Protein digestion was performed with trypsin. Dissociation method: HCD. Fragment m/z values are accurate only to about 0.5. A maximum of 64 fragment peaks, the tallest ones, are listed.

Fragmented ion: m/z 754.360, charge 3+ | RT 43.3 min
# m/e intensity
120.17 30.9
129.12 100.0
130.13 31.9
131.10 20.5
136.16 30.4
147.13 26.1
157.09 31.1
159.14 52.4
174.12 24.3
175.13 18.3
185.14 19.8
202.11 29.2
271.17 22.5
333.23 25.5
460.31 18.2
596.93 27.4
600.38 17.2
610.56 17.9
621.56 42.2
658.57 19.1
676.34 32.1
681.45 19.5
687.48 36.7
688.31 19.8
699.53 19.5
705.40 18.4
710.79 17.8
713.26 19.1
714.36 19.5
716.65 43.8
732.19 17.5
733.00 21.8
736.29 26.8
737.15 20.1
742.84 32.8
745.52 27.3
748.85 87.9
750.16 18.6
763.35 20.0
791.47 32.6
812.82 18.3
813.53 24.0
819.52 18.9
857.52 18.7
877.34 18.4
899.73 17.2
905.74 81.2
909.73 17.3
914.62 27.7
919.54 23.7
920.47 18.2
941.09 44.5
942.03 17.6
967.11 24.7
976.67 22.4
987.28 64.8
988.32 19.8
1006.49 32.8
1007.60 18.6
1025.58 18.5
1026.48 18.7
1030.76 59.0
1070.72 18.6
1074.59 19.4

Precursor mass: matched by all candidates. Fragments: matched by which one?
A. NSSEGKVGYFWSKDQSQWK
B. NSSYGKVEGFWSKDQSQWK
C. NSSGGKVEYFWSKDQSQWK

B fits best.

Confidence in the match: secure
Assignments: 120.17 F immonium, 129.12 y1-H2O, 136.16 Y immonium, 147.13 y1, 159.14 W immonium, 174.12 a2, 202.11 b2, 271.17 b3-H2O, 333.23 y2, 460.31 y7(2+) or y11-H2O(3+), 596.93 y9(2+), 676.34 y5, 687.48 y17(3+), 716.65 y18(3+), 736.29 b7 or b13(2+), 763.35 y12(2+), 791.47 y6, 812.82 y13(2+), 857.52 b15(2+), 905.74 y15(2+), 919.54 y7, 987.28 y16(2+), 1006.49 y8, 1007.60 y8+i, 1030.76 y17(2+)